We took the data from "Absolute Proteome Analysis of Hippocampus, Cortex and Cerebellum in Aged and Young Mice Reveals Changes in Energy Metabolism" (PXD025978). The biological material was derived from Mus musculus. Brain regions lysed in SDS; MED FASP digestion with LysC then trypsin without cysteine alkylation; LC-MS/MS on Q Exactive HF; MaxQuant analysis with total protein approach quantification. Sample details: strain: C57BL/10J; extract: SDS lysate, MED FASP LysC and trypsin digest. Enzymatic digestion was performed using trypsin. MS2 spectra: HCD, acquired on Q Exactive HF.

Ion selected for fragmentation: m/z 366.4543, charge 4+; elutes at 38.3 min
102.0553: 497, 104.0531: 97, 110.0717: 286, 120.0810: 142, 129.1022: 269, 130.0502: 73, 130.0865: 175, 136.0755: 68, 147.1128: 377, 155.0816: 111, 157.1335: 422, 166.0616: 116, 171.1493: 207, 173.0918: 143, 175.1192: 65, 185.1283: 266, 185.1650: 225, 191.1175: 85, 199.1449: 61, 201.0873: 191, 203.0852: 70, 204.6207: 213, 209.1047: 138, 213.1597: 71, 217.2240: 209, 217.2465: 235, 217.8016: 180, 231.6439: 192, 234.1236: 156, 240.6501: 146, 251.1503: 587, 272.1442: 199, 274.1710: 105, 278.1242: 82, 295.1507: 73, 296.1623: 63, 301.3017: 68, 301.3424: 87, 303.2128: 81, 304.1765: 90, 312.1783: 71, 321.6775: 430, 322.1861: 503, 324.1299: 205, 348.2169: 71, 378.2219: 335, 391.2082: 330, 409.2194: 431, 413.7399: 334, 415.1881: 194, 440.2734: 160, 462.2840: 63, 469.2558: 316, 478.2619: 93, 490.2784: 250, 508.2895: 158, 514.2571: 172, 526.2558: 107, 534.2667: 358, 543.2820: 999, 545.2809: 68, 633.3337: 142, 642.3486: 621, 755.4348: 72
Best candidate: LHASVEALVCHRK - 0.99
Error: +0.4 ppm | Measured neutral mass: 1461.788 Da
Fragment matches:
102.0553: 497 "immonium E", 104.0531: 97 "unknown", 110.0717: 286 "immonium H", 120.0810: 142 "unknown", 129.1022: 269 "y1-H2O+", 130.0502: 73 "unknown", 130.0865: 175 "y1-NH3+", 136.0755: 68 "unknown", 147.1128: 377 "y1+", 155.0816: 111 "unknown", 157.1335: 422 "int(AL-CO)", 166.0616: 116 "unknown", 171.1493: 207 "unknown", 173.0918: 143 "int(EA-CO)", 175.1192: 65 "unknown", 185.1283: 266 "int(AL)", 185.1650: 225 "int(LV-CO)", 191.1175: 85 "unknown", 199.1449: 61 "unknown", 201.0873: 191 "int(EA)", 203.0852: 70 "int(VC)", 204.6207: 213 "unknown", 209.1047: 138 "int(HA)", 213.1597: 71 "int(LV)", 217.2240: 209 "unknown", 217.2465: 235 "unknown", 217.8016: 180 "unknown", 231.6439: 192 "unknown", 234.1236: 156 "unknown", 240.6501: 146 "unknown", 251.1503: 587 "b2+", 272.1442: 199 "y4++", 274.1710: 105 "unknown", 278.1242: 82 "unknown", 295.1507: 73 "unknown", 296.1623: 63 "unknown", 301.3017: 68 "unknown", 301.3424: 87 "unknown", 303.2128: 81 "y2+", 304.1765: 90 "b3-H2O+", 312.1783: 71 "unknown", 321.6775: 430 "y5++", 322.1861: 503 "b3+", 324.1299: 205 "unknown", 348.2169: 71 "unknown", 378.2219: 335 "y6++", 391.2082: 330 "b4-H2O+", 409.2194: 431 "b4+", 413.7399: 334 "y7++", 415.1881: 194 "unknown", 440.2734: 160 "y3+", 462.2840: 63 "unknown", 469.2558: 316 "y8-H2O++", 478.2619: 93 "y8++", 490.2784: 250 "b5-H2O+", 508.2895: 158 "b5+", 514.2571: 172 "unknown", 526.2558: 107 "y4-NH3+", 534.2667: 358 "unknown", 543.2820: 999 "y4+", 545.2809: 68 "unknown", 633.3337: 142 "unknown", 642.3486: 621 "y5+", 755.4348: 72 "y6+"